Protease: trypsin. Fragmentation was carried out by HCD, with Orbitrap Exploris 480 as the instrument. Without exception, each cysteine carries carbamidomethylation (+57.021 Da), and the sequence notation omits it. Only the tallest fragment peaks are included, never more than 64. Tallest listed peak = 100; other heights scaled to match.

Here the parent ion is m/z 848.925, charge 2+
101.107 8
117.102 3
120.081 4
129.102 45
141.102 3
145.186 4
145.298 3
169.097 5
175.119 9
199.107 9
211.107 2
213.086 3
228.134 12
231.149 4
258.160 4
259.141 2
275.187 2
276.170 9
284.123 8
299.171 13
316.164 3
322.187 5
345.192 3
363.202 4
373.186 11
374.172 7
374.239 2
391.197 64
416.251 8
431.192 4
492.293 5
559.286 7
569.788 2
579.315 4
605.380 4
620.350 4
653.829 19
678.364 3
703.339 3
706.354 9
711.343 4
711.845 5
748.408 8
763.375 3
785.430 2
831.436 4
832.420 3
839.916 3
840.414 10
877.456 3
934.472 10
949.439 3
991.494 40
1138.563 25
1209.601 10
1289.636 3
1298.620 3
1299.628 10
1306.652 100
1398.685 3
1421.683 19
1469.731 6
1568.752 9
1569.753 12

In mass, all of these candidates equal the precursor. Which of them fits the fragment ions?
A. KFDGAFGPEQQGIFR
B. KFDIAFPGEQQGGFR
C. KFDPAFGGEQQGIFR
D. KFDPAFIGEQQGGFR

C
The number of matched b and y ions is 14 for A, 9 for B, 22 for C and 15 for D.

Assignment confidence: 0.99
Interpreted peaks:
101.107	a1+
120.081	F immonium
141.102	internal PA-CO
169.097	internal PA
175.119	y1+
213.086	internal DP
258.160	b2-H2O+
259.141	b2-NH3+
276.170	b2+
284.123	internal DPA
299.171	internal QGI
316.164	internal PAF
322.187	y2+
363.202	a3+
373.186	b3-H2O+
374.172	b3-NH3+
391.197	b3+
431.192	internal FDPA
492.293	y4+
559.286	b5+
569.788	y10++
620.350	y5+
653.829	y12++
678.364	a6+
706.354	b6+
711.343	y13++
711.845	y13++ iso1
748.408	y6+
763.375	b7+
839.916	parent-H2O++
840.414	parent-NH3++
877.456	y7+
934.472	y8+
949.439	b9+
991.494	y9+
1138.563	y10+
1209.601	y11+
1289.636	y12-NH3+
1306.652	y12+
1421.683	y13+
1568.752	y14+
1569.753	y14+ iso1